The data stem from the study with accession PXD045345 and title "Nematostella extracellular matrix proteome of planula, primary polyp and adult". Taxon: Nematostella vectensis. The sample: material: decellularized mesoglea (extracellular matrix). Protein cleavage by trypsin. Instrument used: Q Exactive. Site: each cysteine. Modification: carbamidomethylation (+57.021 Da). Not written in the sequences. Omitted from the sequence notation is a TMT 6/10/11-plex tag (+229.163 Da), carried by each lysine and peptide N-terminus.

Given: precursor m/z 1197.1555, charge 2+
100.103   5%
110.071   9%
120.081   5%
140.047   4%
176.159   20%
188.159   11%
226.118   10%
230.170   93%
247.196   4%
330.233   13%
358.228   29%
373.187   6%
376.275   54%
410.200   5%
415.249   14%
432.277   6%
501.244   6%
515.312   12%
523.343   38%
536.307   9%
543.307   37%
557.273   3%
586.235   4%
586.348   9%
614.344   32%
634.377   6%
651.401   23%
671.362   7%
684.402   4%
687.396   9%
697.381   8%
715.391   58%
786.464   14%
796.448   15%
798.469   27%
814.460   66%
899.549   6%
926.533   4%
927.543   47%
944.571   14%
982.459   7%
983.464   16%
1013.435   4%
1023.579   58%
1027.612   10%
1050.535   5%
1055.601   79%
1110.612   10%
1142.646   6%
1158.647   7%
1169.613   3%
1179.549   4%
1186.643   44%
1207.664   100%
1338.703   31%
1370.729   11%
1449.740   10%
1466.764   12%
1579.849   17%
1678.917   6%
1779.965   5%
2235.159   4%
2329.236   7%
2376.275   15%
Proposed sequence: QGQATVLQMPSPQFQFK
ID confidence: confident, 99%
Modified residues: only the fixed ones
Elemental formula: C103[13C]8H175N25[15N]2O29S
Theoretical neutral mass: 2392.2979 Da
Precursor error: -0.6 ppm
Explained intensity: 87%
Cleavages seen: 16 of 16
Protein match: Uncharacterized protein (NEMVEDRAFT_v1g208918, A7S9P0)
Location: 279-295
Taxon: Nematostella vectensis
Observed mass: 2392.296 Da
Order not shown by the fragments: none
Interpreted peaks: 120.081 (imm. F), 226.118 (internal-PQ), 230.170 (cleaved tag), 330.233 (a1), 358.228 (b1), 373.187 (internal-LQM), 376.275 (y1), 410.200 (internal-PSPQ), 415.249 (b2), 501.244 (internal-PQFQ), 515.312 (a3), 523.343 (y2), 543.307 (b3), 557.273 (internal-PSPQF), 586.348 (a4), 614.344 (b4), 634.377 (y3-NH3), 651.401 (y3), 687.396 (a5), 697.381 (b5-H2O), 715.391 (b5), 786.464 (a6), 796.448 (b6-H2O), 798.469 (y4), 814.460 (b6), 899.549 (a7), 926.533 (y5), 927.543 (b7), 1023.579 (y6), 1027.612 (a8), 1055.601 (b8), 1110.612 (y7), 1158.647 (a9), 1169.613 (b9-NH3), 1186.643 (b9), 1207.664 (y8), 1338.703 (y9), 1370.729 (b11), 1449.740 (y10-NH3), 1466.764 (y10), 1579.849 (y11), 1678.917 (y12), 1779.965 (y13)